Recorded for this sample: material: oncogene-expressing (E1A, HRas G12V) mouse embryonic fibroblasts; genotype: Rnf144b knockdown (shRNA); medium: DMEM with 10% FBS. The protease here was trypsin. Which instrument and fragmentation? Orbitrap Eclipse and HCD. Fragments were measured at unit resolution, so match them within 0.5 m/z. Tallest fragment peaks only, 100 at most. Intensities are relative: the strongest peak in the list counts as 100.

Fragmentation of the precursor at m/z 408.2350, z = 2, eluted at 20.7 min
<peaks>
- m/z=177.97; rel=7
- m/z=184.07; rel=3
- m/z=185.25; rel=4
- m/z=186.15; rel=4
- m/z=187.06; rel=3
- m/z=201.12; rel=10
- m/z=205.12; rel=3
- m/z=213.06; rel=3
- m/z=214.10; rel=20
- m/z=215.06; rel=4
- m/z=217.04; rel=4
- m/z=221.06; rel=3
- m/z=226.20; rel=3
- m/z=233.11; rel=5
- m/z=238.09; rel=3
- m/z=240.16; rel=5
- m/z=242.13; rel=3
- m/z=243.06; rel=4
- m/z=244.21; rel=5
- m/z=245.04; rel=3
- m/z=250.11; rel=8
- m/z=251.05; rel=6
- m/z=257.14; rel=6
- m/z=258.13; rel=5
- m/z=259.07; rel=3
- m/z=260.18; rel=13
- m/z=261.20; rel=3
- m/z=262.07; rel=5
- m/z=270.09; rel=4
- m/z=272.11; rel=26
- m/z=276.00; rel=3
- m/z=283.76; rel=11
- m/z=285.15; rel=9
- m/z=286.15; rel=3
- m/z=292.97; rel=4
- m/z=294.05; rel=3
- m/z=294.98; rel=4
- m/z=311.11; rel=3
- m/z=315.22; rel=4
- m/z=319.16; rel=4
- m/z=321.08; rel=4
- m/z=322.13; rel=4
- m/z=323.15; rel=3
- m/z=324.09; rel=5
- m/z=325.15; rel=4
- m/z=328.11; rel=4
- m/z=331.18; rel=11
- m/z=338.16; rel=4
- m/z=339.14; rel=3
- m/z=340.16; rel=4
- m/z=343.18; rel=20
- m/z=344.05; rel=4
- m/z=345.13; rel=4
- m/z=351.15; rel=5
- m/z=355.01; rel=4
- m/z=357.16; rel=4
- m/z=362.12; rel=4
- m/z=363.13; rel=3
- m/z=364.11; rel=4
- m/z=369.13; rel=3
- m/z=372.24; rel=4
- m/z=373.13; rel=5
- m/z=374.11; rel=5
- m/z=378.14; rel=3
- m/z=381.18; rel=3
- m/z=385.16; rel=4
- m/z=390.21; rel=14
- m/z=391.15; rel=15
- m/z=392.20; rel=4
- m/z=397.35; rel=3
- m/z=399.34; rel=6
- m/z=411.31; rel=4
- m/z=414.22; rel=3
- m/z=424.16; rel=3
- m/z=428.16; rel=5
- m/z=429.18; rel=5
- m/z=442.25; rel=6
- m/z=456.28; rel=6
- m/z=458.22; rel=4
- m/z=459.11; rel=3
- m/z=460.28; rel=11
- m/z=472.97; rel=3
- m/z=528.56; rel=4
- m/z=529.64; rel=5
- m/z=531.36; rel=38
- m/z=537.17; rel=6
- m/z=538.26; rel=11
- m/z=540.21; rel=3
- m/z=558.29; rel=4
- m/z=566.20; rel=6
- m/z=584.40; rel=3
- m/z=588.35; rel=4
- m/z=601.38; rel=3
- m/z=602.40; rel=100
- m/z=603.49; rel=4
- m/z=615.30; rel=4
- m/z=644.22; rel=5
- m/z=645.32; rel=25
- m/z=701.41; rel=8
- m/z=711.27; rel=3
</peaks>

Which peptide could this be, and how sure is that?
GGVAAEALK (very strong)

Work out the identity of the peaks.
186.15 [a3], 214.10 [b3], 260.18 [y2], 285.15 [b4], 331.18 [y3], 338.16 [b5-H2O], 442.25 [y4-H2O], 460.28 [y4], 531.36 [y5], 538.26 [b7-H2O], 602.40 [y6], 603.49 [y6 M+1], 701.41 [y7]

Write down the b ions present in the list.
b3 and b4.

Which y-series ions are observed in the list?
y2, y3, y4, y5, y6 and y7.

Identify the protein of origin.
Large ribosomal subunit protein mL54 (Mrpl54, Q9CPW3), residues 46 to 54.